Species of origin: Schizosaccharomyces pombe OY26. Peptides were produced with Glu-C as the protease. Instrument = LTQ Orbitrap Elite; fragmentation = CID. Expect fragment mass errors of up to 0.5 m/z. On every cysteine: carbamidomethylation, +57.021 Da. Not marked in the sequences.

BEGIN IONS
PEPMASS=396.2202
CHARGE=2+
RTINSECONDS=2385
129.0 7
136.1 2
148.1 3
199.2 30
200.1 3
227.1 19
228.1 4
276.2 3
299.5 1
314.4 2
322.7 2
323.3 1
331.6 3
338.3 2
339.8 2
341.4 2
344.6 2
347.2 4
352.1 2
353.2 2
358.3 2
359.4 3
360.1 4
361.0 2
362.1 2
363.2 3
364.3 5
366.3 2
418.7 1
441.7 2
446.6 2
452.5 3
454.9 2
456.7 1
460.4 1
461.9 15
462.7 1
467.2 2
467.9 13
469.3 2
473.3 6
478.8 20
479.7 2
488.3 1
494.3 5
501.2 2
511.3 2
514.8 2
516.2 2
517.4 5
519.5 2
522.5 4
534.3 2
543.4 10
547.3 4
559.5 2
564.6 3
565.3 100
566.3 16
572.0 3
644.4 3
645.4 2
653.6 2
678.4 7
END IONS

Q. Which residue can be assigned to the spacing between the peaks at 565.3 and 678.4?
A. The step is 113.1; leucine or isoleucine (L/I) has residue mass 113.1 and matches it.

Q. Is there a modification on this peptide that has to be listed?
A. Yes: oxidation on M6.

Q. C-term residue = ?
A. Glutamate (E)

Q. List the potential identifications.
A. LLAKAM[Oxidation]E
Reliability: firm, 98%

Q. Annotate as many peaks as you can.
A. y1 = 148.1, y4 = 494.3, y5 = 565.3, y6 = 678.4, b2 = 227.1, b6 = 644.4, y5-18 = 547.3, a2 = 199.2, y5 isotope = 566.3, b6 isotope = 645.4

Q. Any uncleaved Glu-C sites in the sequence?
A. None present.

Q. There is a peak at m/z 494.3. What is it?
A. m/z 494.3 is labelled y4, which refers to the last 4 residues (KAME), charge 1+.

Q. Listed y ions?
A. y1, y4, y5 and y6.

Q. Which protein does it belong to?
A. Heat shock protein 60, mitochondrial (hsp60, Q09864), residues 192 to 198.